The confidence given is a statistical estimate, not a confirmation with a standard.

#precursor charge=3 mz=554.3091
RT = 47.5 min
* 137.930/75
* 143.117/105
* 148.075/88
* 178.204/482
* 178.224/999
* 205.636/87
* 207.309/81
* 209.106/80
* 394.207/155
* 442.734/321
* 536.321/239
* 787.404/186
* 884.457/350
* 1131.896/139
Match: AHTLILQPPSEK[GG]GR
ID confidence: 90%
Formula: C72H121N23O22; Intensity explained: 39%; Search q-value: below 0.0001; Source protein: Endoplasmic reticulum transmembrane helix translocase (ATP13A1, Q9HD20); Position in protein: 767-780; Protein's organism: Homo sapiens; Observed mass: 1659.905 Da; Residues whose order the peaks leave open: A1-H2, T3-I5, L6-Q7, P9-R14
Annotated peaks:
209.106 b2
394.207 y6++
442.734 y7++
536.321 b5
787.404 y6
884.457 y7

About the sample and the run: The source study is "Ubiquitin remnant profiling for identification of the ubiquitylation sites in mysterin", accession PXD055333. Source organism: Homo sapiens. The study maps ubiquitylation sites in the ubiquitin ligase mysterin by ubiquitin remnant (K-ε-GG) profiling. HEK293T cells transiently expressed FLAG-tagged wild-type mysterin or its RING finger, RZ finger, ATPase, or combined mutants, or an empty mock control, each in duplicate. Recorded for this sample: strain: HEK293T; material: cells; genotype: mysterin RING finger mutant (H4014N) overexpression; extract: K-ε-GG ubiquitin remnant peptide enrichment. enzyme=trypsin. Acquired on Orbitrap Fusion Lumos with HCD.